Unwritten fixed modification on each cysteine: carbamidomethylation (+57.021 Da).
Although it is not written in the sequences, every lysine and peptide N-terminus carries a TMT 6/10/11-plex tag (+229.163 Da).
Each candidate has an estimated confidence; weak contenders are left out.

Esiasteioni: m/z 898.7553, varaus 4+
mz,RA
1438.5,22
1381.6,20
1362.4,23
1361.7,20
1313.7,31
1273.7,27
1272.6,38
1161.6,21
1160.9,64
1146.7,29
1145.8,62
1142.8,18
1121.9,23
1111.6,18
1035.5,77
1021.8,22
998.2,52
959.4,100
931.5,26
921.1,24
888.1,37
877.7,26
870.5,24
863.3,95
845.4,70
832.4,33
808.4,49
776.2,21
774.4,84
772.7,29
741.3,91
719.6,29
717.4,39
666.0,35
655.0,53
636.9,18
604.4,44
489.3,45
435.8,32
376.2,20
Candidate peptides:
  PKWPPEDEISKPEVPEDVDLDLK (prob. 99%)
Mods: only the fixed ones | Calculated mass: 3590.9895 Da | Error: +0.7 ppm | Backbone bonds with an ion: 14 of 22 | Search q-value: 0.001 | Source protein: LIM domain and actin-binding protein 1 (LIMA1, Q9UHB6) | Measured neutral mass: 3590.992 Da | Residues the ladder does not order: P1-W3, P5-D7, S10-K11, P12-E13, P15-D17
Ion assignments: y1 (376.2), b3++ (435.8), y2 (489.3), y3 (604.4), y9++ (636.9), b7++ (655.0), b11+++ (666.0), y4 (717.4), b8++ (719.6), b13+++ (741.3), b14+++ (774.4), b9++ (776.2), y5 (832.4), b3 (870.5), b17+++ (888.1), b18+++ (921.1), y6 (931.5), b19+++ (959.4), b11++ (998.2), y14++ (1021.8), b21+++ (1035.5), b13++ (1111.6), y16++ (1142.8), b14++ (1160.9), y9 (1272.6), y19++ (1313.7), y20++ (1361.7), b19++ (1438.5)

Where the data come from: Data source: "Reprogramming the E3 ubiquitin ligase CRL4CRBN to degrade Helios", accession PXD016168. Derived from Homo sapiens. Digestion protease: trypsin. The mass spectrometer used was Orbitrap Fusion Lumos, with CID as the fragmentation method. Fragments were measured at unit resolution, so match them within 0.5 m/z.